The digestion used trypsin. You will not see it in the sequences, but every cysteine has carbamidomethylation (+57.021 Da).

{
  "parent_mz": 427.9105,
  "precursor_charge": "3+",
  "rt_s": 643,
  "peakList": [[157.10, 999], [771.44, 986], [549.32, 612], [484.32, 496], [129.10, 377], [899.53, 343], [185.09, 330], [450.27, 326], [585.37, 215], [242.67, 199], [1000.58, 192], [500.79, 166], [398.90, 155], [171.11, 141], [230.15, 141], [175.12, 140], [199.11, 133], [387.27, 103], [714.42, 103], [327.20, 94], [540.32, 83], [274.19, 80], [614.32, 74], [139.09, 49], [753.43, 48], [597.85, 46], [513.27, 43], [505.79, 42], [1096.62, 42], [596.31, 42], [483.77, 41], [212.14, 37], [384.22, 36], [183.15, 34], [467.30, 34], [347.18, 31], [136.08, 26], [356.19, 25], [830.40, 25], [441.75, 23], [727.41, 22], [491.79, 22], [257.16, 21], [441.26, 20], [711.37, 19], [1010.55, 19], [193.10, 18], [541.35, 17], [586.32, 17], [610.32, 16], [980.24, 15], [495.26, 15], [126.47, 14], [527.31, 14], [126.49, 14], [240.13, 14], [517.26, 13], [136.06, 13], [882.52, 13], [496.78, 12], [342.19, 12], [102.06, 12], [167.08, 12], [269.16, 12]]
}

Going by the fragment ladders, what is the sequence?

Precursor m/z 427.9105, charge 3+, neutral mass 1280.710 Da.

Starting from water plus a proton (19.018), the y series reads from the C-terminus:
y1 175.12: +156.10 = R
y2 274.19: +99.07 = V
y3 387.27: +113.08 = L/I
y4 484.32: +97.05 = P
y5 585.37: +101.05 = T
y6 714.42: +129.05 = E
y7 771.44: +57.02 = G
y8 899.53: +128.09 = K
y9 1000.58: +101.05 = T
End of the y ladder to MH+: 281.14 = residues not identified by this step

Reading, N- to C-terminus: [281.14 Da]TKGETPLVR (unresolved stretches are given as masses). L stands for leucine or isoleucine, which have the same mass.

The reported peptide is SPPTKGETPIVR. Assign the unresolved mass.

The gap of 281.14 is SPP, calculated 281.138.
The peptide's calculated mass is 1280.709 Da.

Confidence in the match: very high, 99%
Peak assignments:
* 175.12 = y1
* 274.19 = y2
* 387.27 = y3
* 484.32 = y4
* 242.67 = y4²⁺
* 585.37 = y5
* 714.42 = y6
* 771.44 = y7
* 899.53 = y8
* 450.27 = y8²⁺
* 1000.58 = y9
* 500.79 = y9²⁺
* 549.32 = y10²⁺
* 597.85 = y11²⁺
* 398.90 = y11³⁺
* 185.09 = b2
* 257.16 = y2-NH3
* 467.30 = y4-NH3
* 753.43 = y7-H2O
* 441.26 = y8-H2O²⁺
* 441.75 = y8-NH3²⁺
* 491.79 = y9-H2O²⁺
* 540.32 = y10-H2O²⁺
* 167.08 = b2-H2O
* 157.10 = a2
* 171.11 = int(PT-CO)
* 199.11 = int(PT)
* 212.14 = int(TK-H2O)
* 230.15 = int(TK)
* 327.20 = int(PTK)
* 384.22 = int(PTKG)
* 513.27 = int(PTKGE)
* 610.32 = int(PPTKGE)
* 102.06 = imm. E